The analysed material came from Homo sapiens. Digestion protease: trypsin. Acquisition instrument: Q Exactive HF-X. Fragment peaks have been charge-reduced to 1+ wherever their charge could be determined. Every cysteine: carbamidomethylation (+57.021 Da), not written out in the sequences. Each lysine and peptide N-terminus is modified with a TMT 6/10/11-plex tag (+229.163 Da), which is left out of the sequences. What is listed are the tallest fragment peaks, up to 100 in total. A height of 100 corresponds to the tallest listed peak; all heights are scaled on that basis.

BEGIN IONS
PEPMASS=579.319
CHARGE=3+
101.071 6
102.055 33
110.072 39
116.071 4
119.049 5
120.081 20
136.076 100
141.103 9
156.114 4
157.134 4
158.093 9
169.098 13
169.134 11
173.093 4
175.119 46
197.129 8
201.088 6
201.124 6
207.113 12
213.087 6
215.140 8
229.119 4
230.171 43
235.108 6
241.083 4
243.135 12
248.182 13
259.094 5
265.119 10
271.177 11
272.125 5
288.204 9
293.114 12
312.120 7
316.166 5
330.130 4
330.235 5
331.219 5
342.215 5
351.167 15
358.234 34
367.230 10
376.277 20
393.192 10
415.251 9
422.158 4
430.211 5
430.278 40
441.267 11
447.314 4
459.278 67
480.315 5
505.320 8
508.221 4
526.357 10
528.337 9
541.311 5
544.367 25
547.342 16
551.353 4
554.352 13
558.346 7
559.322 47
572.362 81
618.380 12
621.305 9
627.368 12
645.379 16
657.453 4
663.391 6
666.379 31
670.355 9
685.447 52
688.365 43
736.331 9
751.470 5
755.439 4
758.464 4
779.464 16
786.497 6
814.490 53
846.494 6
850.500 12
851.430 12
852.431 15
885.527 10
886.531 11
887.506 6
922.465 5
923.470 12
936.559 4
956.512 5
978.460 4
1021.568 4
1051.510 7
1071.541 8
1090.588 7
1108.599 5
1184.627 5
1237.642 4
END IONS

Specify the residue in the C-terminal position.
R (arginine).

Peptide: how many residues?
13 residues.

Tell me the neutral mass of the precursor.
With 1.00728 as the proton mass, (m/z − 1.00728) × 3 = 1734.935 Da.

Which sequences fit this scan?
{"QTILEAYEEAALR": "99%"}

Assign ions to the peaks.
mz,ion
101.07,Imm-Q
102.06,Imm-E
136.08,Imm-Y
158.09,y1-NH3
173.09,internal EA-CO
175.12,y1
197.13,internal TI-H2O
201.09,internal EA
207.11,internal AY-CO
215.14,internal TI
230.17,cleaved tag
235.11,internal AY
241.08,internal EE-H2O
243.14,internal LE
259.09,internal EE
265.12,internal YE-CO
271.18,y2-NH3
272.13,internal EAA
288.20,y2
293.11,internal YE
312.12,internal EEA-H2O
330.13,internal EEA
330.24,a1
342.22,y3-NH3
358.23,b1
422.16,internal YEE
430.28,y4
441.27,b2-H2O
459.28,b2
541.31,y5-H2O
544.37,a3
554.35,b3-H2O
559.32,y5
572.36,b3
657.45,a4
670.36,y6-H2O
685.45,b4
688.37,y6
786.50,a5
814.49,b5
851.43,y7
885.53,b6
886.53,b6 iso1
922.47,y8
1051.51,y9

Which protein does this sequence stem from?
Zinc finger translocation-associated protein (ZFTA, C9JLR9), residues 637 to 649.

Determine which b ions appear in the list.
b1, b2, b3, b4, b5 and b6.

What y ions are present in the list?
y1, y2, y4, y5, y6, y7, y8 and y9.